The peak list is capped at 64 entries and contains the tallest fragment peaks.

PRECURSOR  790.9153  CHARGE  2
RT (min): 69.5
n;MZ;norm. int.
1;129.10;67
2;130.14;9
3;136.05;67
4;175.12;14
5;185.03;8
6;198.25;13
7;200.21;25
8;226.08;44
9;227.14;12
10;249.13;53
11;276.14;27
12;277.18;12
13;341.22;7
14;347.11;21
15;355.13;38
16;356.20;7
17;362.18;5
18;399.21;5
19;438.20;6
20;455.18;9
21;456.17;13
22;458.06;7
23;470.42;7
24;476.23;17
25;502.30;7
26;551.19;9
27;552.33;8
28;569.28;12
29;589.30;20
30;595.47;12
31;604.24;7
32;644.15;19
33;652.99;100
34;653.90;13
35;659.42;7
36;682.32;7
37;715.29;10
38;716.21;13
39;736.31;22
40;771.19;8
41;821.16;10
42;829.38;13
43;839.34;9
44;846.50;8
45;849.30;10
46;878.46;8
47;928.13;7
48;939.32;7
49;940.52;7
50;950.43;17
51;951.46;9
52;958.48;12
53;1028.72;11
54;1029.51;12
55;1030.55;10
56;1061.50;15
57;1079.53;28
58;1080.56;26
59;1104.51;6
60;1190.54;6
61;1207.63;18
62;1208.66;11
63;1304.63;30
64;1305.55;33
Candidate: LYPQETLFLEAKE, 99%
Chemical formula: C74H113N15O23
Theoretical neutral mass: 1579.8134 Da
Error: +1.7 ppm
Intensity explained: 50%
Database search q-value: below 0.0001
Precursor neutral mass: 1579.816 Da
Identified fragments: 652.99: y11^2; 136.05: imm. Y; 249.13: a2; 1305.55: b11; 1304.63: y11; 1079.53: y9; 276.14: y2; 736.31: y6; 347.11: y3; 589.30: y5; 1207.63: y10; 950.43: y8; 476.23: y4; 1061.50: y9-H2O; 595.47: y10-H2O^2; 1208.66: y10 M+1; 715.29: b6-NH3; 849.30: y7; 951.46: y8 M+1; 502.30: b4; 604.24: y10^2; 458.06: y4-H2O; 1190.54: y10-NH3

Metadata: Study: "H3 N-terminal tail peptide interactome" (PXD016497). The origin of the sample is Xenopus laevis. The proteins had been digested by trypsin. The peptide ions were fragmented by HCD; the mass spectrometer was Orbitrap Fusion. Fragment m/z values are accurate only to about 0.5.